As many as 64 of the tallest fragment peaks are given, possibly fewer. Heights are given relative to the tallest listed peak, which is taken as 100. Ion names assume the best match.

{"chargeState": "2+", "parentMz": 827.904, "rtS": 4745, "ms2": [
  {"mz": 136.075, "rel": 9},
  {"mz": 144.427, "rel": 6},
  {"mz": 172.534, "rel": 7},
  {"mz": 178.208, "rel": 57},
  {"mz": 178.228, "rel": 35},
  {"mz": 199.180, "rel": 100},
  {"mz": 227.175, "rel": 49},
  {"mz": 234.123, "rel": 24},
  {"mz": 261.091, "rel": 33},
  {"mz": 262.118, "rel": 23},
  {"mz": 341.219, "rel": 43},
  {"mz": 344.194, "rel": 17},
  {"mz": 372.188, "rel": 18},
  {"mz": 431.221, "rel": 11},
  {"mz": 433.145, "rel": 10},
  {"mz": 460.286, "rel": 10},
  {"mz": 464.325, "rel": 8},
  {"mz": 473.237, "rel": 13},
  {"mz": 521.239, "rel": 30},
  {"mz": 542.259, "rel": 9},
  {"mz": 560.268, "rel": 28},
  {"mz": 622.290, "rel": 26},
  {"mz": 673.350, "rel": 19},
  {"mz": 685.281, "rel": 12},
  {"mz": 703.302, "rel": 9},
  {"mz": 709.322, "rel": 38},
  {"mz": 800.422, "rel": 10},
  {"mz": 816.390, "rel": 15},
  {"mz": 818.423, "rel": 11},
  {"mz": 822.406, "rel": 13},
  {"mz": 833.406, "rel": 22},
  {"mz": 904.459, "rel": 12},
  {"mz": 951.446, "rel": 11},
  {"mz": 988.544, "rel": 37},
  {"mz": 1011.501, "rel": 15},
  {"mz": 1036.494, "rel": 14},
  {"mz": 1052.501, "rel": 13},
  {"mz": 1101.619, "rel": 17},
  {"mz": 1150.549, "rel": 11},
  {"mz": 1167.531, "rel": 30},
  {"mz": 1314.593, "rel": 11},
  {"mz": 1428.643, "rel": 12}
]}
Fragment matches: 521.239: y3 +K[GG]EM, 622.290: y4 +T, 709.322: y5 +S, 822.406: y6 +L, 951.446: y7 +E, 1052.501: y8 +T, 1167.531: y9 +D, 1314.593: y10 +F, 1428.643: y11 +N, 227.175: b2 +LL, 341.219: b3 +N, 833.406: b7, 261.091: y2-H2O, 816.390: b7-NH3, 199.180: a2, 234.123: internal NF-CO, 262.118: internal NF, 344.194: internal TK[GG], 372.188: internal K[GG]E, 473.237: internal TK[GG]E, 560.268: internal STK[GG]E
Peptide candidates:
  LLNFDTELSTK[GG]EM (very high, 99%)
Molecular formula: C71H115N17O26S
Theoretical neutral mass: 1653.7920 Da
Share of listed intensity explained: 63%
Organism: Homo sapiens
Neutral mass: 1653.793 Da
Cleavage: one end was not made by the enzyme
Order not shown by the fragments: K11-M13

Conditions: Organism: Homo sapiens. Enzyme used for proteolysis: trypsin. Fragmentation: HCD; instrument: Orbitrap Fusion Lumos.